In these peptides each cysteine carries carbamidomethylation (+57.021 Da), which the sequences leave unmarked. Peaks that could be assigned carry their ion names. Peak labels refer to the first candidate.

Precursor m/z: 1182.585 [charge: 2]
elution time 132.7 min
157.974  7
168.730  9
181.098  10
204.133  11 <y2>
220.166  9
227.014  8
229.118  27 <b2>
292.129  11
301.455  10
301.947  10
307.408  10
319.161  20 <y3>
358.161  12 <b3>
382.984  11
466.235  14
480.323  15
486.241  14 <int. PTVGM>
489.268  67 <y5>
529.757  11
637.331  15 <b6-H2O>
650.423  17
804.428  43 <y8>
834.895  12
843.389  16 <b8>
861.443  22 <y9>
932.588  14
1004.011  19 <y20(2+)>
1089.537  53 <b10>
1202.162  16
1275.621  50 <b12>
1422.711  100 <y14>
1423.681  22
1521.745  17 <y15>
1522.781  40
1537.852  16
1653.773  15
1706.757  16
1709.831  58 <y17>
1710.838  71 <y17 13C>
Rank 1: VEEPTVGMVFSVNNGPFAGLDGK - high
Modifications: none; Matched intensity: 67%; Bonds covered: 12 of 22; Organism: Bdellovibrio bacteriovorus; Measured neutral mass: 2363.155 Da

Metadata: Conditions of this sample: organism: Bdellovibrio bacteriovorus; material: cells; extract: whole cell extract; method: Q Exactive, HCD, 120 min gradient. The protease here was trypsin. The fragmentation method was HCD.